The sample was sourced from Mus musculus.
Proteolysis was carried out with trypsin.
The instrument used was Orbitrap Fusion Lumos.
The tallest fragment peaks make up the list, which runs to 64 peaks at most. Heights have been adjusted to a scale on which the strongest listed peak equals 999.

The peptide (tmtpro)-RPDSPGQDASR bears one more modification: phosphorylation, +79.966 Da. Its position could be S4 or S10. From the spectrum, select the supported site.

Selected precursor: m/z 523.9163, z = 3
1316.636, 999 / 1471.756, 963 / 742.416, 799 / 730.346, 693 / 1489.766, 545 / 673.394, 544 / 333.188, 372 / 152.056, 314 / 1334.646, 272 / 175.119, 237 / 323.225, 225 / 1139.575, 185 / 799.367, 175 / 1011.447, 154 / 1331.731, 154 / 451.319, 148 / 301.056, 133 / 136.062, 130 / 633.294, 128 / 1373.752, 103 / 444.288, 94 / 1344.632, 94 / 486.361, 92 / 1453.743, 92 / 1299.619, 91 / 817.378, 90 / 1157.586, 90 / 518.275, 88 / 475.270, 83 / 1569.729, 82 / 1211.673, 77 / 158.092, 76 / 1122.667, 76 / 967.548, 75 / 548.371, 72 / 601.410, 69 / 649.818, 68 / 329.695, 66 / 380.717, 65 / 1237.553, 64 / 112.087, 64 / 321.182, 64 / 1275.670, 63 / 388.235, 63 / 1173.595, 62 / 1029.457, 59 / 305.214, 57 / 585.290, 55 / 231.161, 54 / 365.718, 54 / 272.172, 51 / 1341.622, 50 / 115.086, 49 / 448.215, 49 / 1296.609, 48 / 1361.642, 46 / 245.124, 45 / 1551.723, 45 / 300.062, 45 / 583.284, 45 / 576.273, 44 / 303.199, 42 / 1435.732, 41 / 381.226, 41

y3 at 333.188, y6 at 633.294 and y7 at 730.346 will fit S4 but will not fit S10. S4 carries the modification: (tmtpro)-RPDS(ph)PGQDASR.

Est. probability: 99%
Assignments: 112.087 = immonium R-NH3, 158.092 = y1-NH3, 175.119 = y1, 231.161 = b1++, 245.124 = y2-NH3, 305.214 = tag ion, 333.188 = y3, 448.215 = y4, 576.273 = y5, 633.294 = y6, 673.394 = b3, 730.346 = y7, 742.416 = b4-H3PO4, 799.367 = y8-H3PO4, 1011.447 = y10-H3PO4, 1139.575 = b8-H3PO4, 1237.553 = b8, 1569.729 = prec